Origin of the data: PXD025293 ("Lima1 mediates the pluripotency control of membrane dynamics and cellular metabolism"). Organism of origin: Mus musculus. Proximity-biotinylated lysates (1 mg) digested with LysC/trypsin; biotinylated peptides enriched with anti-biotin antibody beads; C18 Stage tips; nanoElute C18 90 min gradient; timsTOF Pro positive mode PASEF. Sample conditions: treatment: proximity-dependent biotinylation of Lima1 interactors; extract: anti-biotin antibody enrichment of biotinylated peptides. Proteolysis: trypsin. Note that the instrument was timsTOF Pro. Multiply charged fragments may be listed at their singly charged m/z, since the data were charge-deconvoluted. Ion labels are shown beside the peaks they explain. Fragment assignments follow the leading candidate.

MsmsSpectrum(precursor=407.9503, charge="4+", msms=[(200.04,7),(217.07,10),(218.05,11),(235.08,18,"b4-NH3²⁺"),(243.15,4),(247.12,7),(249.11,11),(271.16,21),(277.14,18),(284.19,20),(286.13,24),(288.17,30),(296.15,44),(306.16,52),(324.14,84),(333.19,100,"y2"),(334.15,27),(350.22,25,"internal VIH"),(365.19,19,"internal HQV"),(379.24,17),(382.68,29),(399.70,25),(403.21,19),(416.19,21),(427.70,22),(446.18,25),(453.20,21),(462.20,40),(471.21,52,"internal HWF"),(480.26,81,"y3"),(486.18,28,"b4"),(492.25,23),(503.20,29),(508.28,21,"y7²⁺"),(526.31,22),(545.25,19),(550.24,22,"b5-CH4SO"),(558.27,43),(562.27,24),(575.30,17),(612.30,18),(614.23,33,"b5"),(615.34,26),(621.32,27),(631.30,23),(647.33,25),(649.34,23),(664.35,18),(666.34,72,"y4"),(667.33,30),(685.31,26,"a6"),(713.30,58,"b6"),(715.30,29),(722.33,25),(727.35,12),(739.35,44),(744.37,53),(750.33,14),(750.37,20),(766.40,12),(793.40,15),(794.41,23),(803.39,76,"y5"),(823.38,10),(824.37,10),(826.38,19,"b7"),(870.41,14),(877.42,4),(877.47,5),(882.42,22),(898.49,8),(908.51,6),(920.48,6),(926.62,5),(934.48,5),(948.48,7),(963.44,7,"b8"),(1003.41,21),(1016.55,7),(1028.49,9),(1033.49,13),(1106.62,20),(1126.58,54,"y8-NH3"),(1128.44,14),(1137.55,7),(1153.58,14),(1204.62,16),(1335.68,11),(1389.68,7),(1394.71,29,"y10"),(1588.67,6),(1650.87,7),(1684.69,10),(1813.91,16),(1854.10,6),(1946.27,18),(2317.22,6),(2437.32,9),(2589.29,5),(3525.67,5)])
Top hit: SM[+15.9949]NHQVIHWFWK - confident, 99%
PTMs: oxidation on M2; Elemental formula: C77H105N21O17S; Precursor error: +0.2 ppm; Protein match: E3 ubiquitin-protein ligase NEDD4 (Nedd4, P46935); Cleavage: one end was not made by the enzyme; Residues the ladder does not order: S1-M2, N3-H4, W11-K12